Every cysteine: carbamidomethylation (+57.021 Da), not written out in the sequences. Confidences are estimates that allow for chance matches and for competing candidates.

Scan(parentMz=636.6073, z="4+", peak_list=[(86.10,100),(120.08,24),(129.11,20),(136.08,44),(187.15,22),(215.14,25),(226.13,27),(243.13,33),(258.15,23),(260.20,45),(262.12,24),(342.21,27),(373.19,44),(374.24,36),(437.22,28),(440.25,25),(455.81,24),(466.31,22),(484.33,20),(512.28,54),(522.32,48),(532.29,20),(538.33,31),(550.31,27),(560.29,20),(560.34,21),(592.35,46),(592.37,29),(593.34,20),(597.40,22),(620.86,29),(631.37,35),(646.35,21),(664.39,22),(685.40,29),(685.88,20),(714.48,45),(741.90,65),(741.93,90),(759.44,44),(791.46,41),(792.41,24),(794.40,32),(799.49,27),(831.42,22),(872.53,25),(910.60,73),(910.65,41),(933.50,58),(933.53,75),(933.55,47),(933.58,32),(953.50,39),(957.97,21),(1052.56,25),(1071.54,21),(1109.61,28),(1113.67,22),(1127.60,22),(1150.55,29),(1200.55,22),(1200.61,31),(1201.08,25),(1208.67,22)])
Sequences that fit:
1) VGILTLSDYVLELGHPYLWVQK [90%]
Mods: none | Elemental formula: C122H187N27O32 | Theoretical neutral mass: 2542.3835 Da | Backbone bonds with an ion: 7 of 21 | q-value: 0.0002 | Protein match: THO complex subunit 5 (THOC5, Q13769) | Precursor neutral mass: 2542.400 Da | Residues the ladder does not order: V1-L6, S7-Y9, L11-E12, G14-H15, P16-W19, V20-K22
Annotation:
m/z 136.08: immonium Y
m/z 374.24: y3
m/z 597.40: b6
m/z 620.86: y10²⁺
m/z 741.90: y12²⁺
m/z 791.46: y13²⁺
m/z 933.53: y7
m/z 1127.60: y9

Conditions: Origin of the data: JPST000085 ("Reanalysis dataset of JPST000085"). This sample is of Homo sapiens origin. Sample details: strain: 585A1 induced pluripotent stem cell line; material: cells. Proteins were cut into peptides with trypsin. MS/MS acquired on TripleTOF 5600.